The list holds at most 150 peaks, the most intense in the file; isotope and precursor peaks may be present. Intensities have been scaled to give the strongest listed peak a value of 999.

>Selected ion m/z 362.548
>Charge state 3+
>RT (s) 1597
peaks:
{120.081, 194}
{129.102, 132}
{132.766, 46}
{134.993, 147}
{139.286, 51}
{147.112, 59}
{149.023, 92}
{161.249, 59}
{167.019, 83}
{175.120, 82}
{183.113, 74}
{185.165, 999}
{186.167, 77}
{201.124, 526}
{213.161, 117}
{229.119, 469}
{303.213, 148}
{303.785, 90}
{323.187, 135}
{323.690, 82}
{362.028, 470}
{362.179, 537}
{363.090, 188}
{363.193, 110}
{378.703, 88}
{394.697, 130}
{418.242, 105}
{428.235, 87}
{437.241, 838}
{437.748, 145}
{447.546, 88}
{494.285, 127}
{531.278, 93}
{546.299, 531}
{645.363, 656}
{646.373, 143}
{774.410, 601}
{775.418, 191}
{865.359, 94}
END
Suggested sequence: VIVEVQDRK
Match probability: 99%
Modifications: none
Molecular formula: C47H84N14O15
Matched intensity: 66%
Bonds covered: 7 of 8
Species: Homo sapiens
Neutral mass: 1084.622 Da
Order not shown by the fragments: V1-I2
Peak identities:
147.112 → y1
303.213 → y2
418.242 → y3
546.299 → y4
645.363 → y5
323.187 → y5^2+
774.410 → y6
437.241 → y7^2+
213.161 → b2
129.102 → y1-18
378.703 → y6-18^2+
428.235 → y7-18^2+
185.165 → a2
201.124 → int(VE-28)
229.119 → int(VE)
186.167 → a2 13C
323.690 → y5^2+ 13C
775.418 → y6 13C

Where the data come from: Organism: Homo sapiens. The fragmentation method was HCD.